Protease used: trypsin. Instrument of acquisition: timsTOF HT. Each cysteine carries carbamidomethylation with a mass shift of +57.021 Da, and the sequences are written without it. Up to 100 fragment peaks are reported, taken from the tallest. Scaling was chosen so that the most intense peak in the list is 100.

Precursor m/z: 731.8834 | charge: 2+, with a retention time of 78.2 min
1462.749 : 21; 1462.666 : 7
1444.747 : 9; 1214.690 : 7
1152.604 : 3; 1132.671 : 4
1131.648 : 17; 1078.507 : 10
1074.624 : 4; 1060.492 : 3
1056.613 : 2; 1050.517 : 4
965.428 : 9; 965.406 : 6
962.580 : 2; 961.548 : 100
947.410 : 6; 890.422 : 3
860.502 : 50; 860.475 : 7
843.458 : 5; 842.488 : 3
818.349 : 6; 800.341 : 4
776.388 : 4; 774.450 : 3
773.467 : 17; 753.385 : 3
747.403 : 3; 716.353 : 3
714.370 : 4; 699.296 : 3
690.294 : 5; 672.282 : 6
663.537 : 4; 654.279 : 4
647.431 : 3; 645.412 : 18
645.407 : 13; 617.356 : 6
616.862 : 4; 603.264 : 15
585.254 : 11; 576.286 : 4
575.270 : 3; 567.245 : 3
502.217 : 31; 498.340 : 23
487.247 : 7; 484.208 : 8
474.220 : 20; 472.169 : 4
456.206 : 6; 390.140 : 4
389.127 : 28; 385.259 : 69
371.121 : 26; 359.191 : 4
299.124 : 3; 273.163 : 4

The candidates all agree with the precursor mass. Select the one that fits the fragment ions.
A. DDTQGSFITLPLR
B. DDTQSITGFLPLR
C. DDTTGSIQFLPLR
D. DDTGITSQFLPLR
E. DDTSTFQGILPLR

D, sequence DDTGITSQFLPLR. Ion matches (b and y): 6 for A, 8 for B, 10 for C, 16 for D and 6 for E.

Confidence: firm
Peaks accounted for:
359.19	GITS internal
371.12	b4-H2O+
385.26	y3+
389.13	b4+
474.22	a5+
484.21	b5-H2O+
498.34	y4+
502.22	b5+
575.27	a6+
585.25	b6-H2O+
603.26	b6+
616.86	y11++
645.41	y5+
672.28	b7-H2O+
690.29	b7+
773.47	y6+
800.34	b8-H2O+
818.35	b8+
842.49	y7-H2O+
843.46	y7-NH3+
860.50	y7+
947.41	b9-H2O+
961.55	y8+
965.43	b9+
1050.52	a10+
1056.61	y9-H2O+
1060.49	b10-H2O+
1074.62	y9+
1078.51	b10+
1131.65	y10+
1214.69	y11-H2O+
1462.75	parent+